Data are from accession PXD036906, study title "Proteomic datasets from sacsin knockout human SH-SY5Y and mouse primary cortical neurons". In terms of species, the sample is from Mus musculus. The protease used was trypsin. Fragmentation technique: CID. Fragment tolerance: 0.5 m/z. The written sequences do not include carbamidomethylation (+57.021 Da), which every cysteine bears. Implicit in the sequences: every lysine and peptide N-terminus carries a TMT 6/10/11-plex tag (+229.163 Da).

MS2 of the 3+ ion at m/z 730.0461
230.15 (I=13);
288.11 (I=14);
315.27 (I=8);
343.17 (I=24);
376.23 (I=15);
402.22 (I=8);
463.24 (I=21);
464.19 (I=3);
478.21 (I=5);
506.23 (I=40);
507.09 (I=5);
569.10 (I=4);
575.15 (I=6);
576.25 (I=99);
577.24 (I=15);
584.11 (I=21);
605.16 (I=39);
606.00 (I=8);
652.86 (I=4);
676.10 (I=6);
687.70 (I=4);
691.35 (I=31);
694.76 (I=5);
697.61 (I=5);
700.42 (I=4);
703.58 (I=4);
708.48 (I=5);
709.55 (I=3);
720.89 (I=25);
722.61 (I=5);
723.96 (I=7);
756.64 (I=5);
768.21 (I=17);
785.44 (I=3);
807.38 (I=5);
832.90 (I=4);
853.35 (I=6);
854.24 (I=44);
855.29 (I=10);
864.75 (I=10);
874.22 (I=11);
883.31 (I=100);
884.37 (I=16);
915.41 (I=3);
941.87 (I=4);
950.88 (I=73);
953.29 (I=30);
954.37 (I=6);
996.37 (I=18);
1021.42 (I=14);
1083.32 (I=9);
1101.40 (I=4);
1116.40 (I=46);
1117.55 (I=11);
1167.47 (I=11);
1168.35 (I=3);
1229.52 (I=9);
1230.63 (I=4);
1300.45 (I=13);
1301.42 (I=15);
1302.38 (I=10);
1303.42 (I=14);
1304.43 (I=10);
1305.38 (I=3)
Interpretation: EPLYAAFPGSHLTN(deam)GDLR
Est. probability: 95%
PTMs: deamidation on N14
Formula: C96[13C]4H151N24[15N]O30
Theoretical neutral mass: 2187.1163 Da
Mass error: +0.1 ppm
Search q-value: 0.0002
Protein: SRC kinase signaling inhibitor 1 (Srcin1, Q9QWI6)
Residues: 329-346
Species: Mus musculus
Observed mass: 2187.116 Da
Residues whose order the peaks leave open: P2-L3, Y4-A5, P8-H11, G15-D16, L17-R18
Peak annotations:
m/z 288.11: y2
m/z 402.22: b5 2+
m/z 569.10: b3
m/z 575.15: y5
m/z 584.11: y11 2+
m/z 676.10: y6
m/z 691.35: b11-H2O 2+
m/z 700.42: b11 2+
m/z 785.44: b5-H2O
m/z 807.38: b13 2+
m/z 864.75: b14 2+
m/z 874.22: b6
m/z 915.41: y17 2+
m/z 941.87: b16-H2O 2+
m/z 950.88: b16 2+
m/z 996.37: y9-NH3
m/z 1021.42: b7
m/z 1167.47: y11
m/z 1168.35: y11 M+1